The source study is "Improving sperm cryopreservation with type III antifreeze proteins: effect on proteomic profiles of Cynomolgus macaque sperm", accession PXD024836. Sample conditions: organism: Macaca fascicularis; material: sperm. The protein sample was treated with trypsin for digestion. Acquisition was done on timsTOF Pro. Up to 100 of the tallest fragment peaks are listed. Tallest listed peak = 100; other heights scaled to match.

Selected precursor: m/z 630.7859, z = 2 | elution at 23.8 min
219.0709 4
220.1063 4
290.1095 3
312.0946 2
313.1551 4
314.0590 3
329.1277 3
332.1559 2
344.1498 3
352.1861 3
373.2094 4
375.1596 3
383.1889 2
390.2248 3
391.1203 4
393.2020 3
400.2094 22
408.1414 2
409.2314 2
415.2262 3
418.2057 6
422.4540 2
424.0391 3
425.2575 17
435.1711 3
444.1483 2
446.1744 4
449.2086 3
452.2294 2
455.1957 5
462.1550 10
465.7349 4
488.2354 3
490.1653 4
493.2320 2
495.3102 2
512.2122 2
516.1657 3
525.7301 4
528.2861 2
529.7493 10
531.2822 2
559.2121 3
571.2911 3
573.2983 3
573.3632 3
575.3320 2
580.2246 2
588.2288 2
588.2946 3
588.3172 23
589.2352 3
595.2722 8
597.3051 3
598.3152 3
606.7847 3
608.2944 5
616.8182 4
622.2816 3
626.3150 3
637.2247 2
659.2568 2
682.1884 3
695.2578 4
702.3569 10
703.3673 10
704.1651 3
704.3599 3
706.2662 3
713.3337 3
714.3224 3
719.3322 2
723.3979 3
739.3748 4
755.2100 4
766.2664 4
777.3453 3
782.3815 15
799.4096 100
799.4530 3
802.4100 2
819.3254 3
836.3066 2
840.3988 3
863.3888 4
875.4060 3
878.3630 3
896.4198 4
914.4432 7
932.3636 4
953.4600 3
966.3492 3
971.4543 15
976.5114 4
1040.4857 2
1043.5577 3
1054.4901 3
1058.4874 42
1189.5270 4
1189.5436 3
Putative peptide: AMSGDPNYLHR
Match probability: 0.99
PTMs: none; Elemental formula: C53H81N17O17S; Error: -11.5 ppm; Share of listed intensity explained: 58%; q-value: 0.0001; Measured neutral mass: 1259.557 Da; Specificity: one end was not made by the enzyme; Residues whose order the peaks leave open: L9-R11
Peak annotations: 290.1095: b3, 329.1277: b4-H2O, 375.1596: internal PNY, 400.2094: y6²⁺, 425.2575: y3, 444.1483: b5-H2O, 449.2086: y7-NH3²⁺, 462.1550: b5, 529.7493: y9²⁺, 559.2121: b6, 571.2911: y4-NH3, 588.3172: y4, 595.2722: y10²⁺, 622.2816: parent-NH3²⁺, 702.3569: y5, 782.3815: y6-NH3, 799.4096: y6, 836.3066: b8, 896.4198: y7-H2O, 914.4432: y7, 932.3636: b9-NH3, 953.4600: y8-H2O, 971.4543: y8, 1040.4857: y9-H2O, 1058.4874: y9, 1189.5436: y10